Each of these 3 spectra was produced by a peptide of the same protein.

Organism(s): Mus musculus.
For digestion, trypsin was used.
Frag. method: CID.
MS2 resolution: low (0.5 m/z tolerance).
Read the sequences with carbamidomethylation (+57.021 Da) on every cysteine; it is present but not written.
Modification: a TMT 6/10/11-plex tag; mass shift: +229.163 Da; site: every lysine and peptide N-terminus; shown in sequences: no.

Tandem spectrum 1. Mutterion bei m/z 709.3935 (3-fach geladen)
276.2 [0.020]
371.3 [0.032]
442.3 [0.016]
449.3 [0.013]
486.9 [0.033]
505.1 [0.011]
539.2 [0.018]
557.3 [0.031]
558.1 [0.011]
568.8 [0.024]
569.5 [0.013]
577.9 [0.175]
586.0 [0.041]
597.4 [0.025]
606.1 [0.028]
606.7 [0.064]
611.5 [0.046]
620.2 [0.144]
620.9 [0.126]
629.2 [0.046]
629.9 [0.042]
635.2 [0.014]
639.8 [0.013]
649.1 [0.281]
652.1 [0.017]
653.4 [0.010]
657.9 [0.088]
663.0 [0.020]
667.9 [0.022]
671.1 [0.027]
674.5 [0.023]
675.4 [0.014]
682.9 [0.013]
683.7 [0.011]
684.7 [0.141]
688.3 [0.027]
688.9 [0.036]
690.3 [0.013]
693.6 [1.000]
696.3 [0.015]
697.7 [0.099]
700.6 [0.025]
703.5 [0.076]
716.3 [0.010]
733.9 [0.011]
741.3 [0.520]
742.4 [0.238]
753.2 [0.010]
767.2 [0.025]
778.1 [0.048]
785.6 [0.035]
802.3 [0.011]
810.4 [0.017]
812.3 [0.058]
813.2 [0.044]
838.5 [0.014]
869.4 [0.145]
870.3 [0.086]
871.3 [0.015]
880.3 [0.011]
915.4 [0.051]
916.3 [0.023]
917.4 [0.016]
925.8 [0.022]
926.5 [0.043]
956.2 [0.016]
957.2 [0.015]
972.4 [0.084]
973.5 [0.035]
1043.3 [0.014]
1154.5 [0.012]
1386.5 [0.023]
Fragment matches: 693.6 = b13++, 741.3 = y7+, 649.1 = b12-H2O++ or b12-NH3++, 742.4 = y7+ isotope, 577.9 = y12++, 869.4 = y9+, 620.2 = b11-H2O++, 684.7 = b13-H2O++ or b13-NH3++, 697.7 = y15-H2O++ or y15-NH3++, 657.9 = b12++, 870.3 = y9+ isotope, 972.4 = b8+, 606.7 = y13++, 812.3 = y8+, 915.4 = b7+, 629.2 = b11++, 973.5 = b8+ isotope, 557.3 = y5+, 597.4 = y13-H2O++, 568.8 = y12-H2O++, 916.3 = b7+ isotope, 1154.5 = y12+, 558.1 = y5+ isotope
Proposed sequence: VLSADSLGPTSGAPSPAITR
Certainty: 99%
Alternative assignments: -

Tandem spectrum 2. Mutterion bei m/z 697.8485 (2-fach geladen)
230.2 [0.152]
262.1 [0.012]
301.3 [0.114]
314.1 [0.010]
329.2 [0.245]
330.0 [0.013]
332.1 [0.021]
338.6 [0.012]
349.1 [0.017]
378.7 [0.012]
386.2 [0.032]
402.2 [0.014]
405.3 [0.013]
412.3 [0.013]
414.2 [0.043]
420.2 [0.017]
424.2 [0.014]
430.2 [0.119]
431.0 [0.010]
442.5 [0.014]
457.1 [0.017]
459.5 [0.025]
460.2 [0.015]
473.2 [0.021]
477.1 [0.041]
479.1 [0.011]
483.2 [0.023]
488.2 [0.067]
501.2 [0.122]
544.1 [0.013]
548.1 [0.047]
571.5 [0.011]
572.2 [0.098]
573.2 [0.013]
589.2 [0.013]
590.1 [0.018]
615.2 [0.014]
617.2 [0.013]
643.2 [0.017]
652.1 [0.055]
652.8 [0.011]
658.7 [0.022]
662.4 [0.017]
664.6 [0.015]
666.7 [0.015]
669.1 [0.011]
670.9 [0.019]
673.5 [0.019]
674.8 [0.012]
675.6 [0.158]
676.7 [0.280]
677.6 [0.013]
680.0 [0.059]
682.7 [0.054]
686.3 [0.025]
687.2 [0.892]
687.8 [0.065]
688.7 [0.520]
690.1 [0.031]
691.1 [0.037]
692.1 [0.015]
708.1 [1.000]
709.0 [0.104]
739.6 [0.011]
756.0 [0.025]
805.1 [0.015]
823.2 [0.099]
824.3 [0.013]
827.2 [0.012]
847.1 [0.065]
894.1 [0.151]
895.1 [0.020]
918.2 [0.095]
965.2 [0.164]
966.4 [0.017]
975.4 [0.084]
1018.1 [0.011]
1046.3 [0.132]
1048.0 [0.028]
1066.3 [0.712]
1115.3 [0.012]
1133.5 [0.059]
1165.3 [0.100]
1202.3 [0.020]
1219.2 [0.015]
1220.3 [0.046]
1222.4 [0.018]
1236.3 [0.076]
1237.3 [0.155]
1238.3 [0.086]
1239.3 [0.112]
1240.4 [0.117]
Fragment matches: 708.1 = y7+, 687.2 = b5+, 1066.3 = y11+, 688.7 = precursor-H2O++, 329.2 = b1+, 965.2 = y10+, 894.1 = y9+, 1046.3 = b9+, 501.2 = b3+, 430.2 = b2+, 709.0 = y7+ isotope, 823.2 = y8+, 572.2 = b4+, 918.2 = b7+, 975.4 = b8+, 847.1 = b6+, 1133.5 = b10+, 548.1 = y6+, 1220.3 = b11+, 477.1 = y5+, 691.1 = y7-NH3+, 690.1 = y7-H2O+, 483.2 = b3-H2O+, 332.1 = y3-NH3+, 473.2 = a3+, 895.1 = y9+ isotope, 692.1 = y7-NH3+ isotope, 573.2 = b4+ isotope, 824.3 = y8+ isotope, 431.0 = b2+ isotope
Proposed sequence: VTAADCAGASSR
Certainty: 99%
Alternative assignments: -

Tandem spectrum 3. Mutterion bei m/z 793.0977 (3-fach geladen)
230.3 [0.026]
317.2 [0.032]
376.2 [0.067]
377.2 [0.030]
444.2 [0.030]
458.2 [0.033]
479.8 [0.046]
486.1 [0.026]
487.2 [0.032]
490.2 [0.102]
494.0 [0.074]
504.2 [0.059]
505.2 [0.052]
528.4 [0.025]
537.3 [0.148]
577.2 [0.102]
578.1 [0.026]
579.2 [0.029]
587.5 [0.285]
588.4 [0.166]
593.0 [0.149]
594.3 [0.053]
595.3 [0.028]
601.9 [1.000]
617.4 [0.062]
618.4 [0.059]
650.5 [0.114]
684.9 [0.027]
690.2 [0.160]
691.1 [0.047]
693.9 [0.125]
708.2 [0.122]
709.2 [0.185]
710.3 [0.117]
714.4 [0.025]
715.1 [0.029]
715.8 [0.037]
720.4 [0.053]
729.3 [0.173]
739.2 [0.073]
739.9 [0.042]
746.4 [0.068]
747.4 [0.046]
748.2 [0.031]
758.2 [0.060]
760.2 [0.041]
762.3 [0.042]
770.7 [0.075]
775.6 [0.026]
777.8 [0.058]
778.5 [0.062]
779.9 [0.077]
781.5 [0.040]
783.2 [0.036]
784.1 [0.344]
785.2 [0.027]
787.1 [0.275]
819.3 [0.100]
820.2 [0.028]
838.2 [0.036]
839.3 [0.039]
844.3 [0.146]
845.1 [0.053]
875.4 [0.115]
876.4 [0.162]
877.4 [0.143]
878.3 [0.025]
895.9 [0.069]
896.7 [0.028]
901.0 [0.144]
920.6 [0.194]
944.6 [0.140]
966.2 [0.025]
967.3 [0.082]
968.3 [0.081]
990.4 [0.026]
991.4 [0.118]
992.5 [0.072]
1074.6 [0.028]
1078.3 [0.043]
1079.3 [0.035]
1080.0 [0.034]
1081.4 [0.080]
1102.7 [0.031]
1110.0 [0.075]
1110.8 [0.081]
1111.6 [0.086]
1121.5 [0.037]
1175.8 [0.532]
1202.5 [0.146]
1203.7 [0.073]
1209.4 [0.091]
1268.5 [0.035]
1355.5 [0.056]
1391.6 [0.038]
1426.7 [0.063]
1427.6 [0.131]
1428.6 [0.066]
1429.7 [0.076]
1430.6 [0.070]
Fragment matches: 601.9 = b8++, 1175.8 = y11+, 587.5 = b1+, 787.1 = precursor-H2O+++, 920.6 = y8+, 729.3 = b11++, 690.2 = y6+, 537.3 = b7++, 844.3 = b13++, 1202.5 = b8+, 901.0 = b14++, 944.6 = b15++, 693.9 = b10++, 991.4 = y9+, 650.5 = b9++, 577.2 = y5+, 490.2 = y4+, 819.3 = y7+ or y16++, 779.9 = b12++, 992.5 = y9+ isotope, 376.2 = y3-NH3+, 691.1 = y6+ isotope, 1391.6 = y13+, 775.6 = y15++, 578.1 = y5+ isotope
Proposed sequence: KPGSSASEPSATELSPAFR
Certainty: 99%
Alternative assignments: -

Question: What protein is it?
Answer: Proline rich 36 (Prr36, E9PV26).

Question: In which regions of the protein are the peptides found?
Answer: VLSADSLGPTSGAPSPAITR (195-214), KPGSSASEPSATELSPAFR (244-262), VTAADCAGASSR (978-989).

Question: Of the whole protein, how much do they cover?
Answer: Sequence coverage is 5% (51 of 1098 residues).